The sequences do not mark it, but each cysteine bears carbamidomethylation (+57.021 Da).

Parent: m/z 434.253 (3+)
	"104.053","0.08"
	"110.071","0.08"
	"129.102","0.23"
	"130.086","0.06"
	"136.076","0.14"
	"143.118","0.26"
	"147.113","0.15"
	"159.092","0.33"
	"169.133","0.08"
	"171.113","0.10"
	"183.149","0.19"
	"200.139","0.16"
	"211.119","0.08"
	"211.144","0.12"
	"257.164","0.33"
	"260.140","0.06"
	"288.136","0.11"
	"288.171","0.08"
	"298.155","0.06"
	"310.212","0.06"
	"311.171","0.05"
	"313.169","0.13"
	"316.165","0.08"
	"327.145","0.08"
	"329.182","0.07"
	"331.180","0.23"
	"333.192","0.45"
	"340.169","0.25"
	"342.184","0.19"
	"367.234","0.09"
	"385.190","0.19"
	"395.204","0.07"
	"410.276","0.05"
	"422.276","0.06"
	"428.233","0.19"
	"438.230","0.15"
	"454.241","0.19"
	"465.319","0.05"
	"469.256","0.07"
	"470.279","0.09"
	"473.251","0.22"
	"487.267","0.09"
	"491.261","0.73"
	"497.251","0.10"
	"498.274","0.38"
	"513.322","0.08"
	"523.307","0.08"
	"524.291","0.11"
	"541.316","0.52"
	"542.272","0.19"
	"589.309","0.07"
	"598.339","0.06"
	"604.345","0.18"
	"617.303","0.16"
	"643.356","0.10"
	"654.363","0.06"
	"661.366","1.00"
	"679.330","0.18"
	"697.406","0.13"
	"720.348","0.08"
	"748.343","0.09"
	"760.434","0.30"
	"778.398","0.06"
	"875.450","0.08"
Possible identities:
* AKMPIVGLGTWK (prob. 99%)
Modifications: none
Bonds covered: 9 of 11
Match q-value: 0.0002
Explained peaks: 104.053 (imm M), 129.102 (y1-18), 130.086 (y1-17), 143.118 (internal GL-28), 147.113 (y1), 159.092 (imm W), 171.113 (internal GL), 183.149 (internal PI-28), 200.139 (b2), 211.144 (internal PI), 260.140 (internal TW-28), 288.136 (internal TW), 310.212 (internal PIV), 313.169 (b3-18), 316.165 (y2-17), 329.182 (internal GLGT), 331.180 (b3), 333.192 (y2), 342.184 (internal MPI), 367.234 (internal PIVG), 428.233 (b4), 470.279 (internal KMPI), 473.251 (y4-18), 491.261 (y4), 513.322 (a5), 523.307 (b5-18), 524.291 (b5-17), 541.316 (b5), 604.345 (y5), 643.356 (y6-18), 661.366 (y6), 697.406 (b7), 760.434 (y7)

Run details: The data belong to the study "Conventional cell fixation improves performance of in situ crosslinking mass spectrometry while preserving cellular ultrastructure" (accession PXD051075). Species listed for the study: Escherichia coli and Homo sapiens. Sample details: strain: A549; material: cells; treatment: 4% formaldehyde fixation; dose: 1 mM labeling reagent; time: 30 min labeling; medium: Ham's F-12K with 10% FBS. Digestion enzyme: trypsin. The instrument was Orbitrap Eclipse, and the fragmentation method was HCD.